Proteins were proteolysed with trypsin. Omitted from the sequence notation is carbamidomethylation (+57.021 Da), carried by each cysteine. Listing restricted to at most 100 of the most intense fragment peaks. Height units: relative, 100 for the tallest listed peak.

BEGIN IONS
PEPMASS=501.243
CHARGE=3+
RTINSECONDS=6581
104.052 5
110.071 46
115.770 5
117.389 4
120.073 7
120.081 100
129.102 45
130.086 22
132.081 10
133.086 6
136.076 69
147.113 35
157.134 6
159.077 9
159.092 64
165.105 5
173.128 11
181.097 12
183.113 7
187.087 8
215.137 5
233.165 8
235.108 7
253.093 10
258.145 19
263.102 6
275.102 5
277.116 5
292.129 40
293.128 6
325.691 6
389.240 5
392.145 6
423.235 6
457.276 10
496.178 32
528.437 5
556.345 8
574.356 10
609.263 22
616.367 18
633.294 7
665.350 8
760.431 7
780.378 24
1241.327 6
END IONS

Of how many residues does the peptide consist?
Length: 12 residues.

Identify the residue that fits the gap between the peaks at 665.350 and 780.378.
Spacing 115.028 -> aspartate (D), residue mass 115.027.

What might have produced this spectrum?
HDENLLDFELEK (prob. 0.99)

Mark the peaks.
147.11 -> y1 | 389.24 -> y3 | 665.35 -> y5 | 780.38 -> y6 | 253.09 -> b2 | 496.18 -> b4 | 609.26 -> b5 | 129.10 -> y1-H2O | 130.09 -> y1-NH3 | 258.15 -> y2-H2O | 235.11 -> int DF-CO | 263.10 -> int DF | 392.15 -> int DFE | 110.07 -> Imm-H | 120.08 -> Imm-F

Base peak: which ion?
That peak, m/z 120.081, is Imm-F: the immonium ion of phenylalanine.

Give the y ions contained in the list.
y1, y3, y5 and y6.